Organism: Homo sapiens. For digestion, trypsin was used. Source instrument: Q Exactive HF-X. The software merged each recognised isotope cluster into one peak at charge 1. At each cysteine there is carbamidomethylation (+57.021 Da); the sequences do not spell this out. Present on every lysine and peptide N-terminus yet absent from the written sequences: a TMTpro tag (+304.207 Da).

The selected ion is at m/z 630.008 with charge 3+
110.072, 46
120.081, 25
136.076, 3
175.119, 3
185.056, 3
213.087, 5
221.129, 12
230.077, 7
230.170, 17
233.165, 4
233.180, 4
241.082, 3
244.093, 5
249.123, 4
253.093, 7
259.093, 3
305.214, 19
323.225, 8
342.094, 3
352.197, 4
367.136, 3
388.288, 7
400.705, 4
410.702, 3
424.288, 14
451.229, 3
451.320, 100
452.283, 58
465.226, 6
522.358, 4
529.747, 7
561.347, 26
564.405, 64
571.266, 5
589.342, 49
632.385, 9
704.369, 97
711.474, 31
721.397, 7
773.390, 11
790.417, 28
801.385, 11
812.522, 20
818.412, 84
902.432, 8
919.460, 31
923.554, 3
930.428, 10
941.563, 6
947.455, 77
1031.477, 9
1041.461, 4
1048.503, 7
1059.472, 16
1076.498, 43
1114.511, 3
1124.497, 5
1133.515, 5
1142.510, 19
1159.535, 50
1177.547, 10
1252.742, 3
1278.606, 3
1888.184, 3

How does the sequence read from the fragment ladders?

Precursor at m/z 630.008 and 3+, hence neutral mass 1887.002 Da.

The y series goes from the C-terminus, and its starting value is water plus a proton (19.018):
y1 451.320: +432.302 = K(+304.21)
y2 564.405: +113.085 = L/I
y3 711.474: +147.069 = F
y4 812.522: +101.048 = T
y5 941.563: +129.041 = E
From the last y ion to the intact peptide (MH+): 946.45 = an open gap

b series, read from the N-terminus, beginning at a proton (1.007):
b1 452.283: +451.276 = F with the terminal +304.21
b2 589.342: +137.059 = H
b3 704.369: +115.027 = D
b4 818.412: +114.043 = N
b5 947.455: +129.043 = E
b6 1076.498: +129.043 = E
b7 1177.547: +101.049 = T
Last b -> MH+ - H2O (whole peptide): 692.45 = an open gap

matched_peptide = FHDNEETFLK; calculated_mass = 1887.002 Da. Caveat: nothing in these steps tells L from I.

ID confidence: 99%
Peaks accounted for:
imm(H): 110.072
imm(F): 120.081
internal-TF-CO: 221.129
internal-DN: 230.077
internal-EE-H2O: 241.082
internal-NE: 244.093
internal-TF: 249.123
internal-HD: 253.093
internal-EE: 259.093
whole tag: 305.214
internal-HDN: 367.136
b4-H2O++: 400.705
a1: 424.288
y1: 451.320
b1: 452.283
b5-H2O++: 465.226
b6-H2O++: 529.747
a2: 561.347
y2: 564.405
b2: 589.342
b3: 704.369
y3: 711.474
a4: 790.417
b4-NH3: 801.385
y4: 812.522
b4: 818.412
a5: 919.460
y5-H2O: 923.554
b5-NH3: 930.428
y5: 941.563
b5: 947.455
a6: 1048.503
b6-NH3: 1059.472
b6: 1076.498
b7-H2O: 1159.535
b7: 1177.547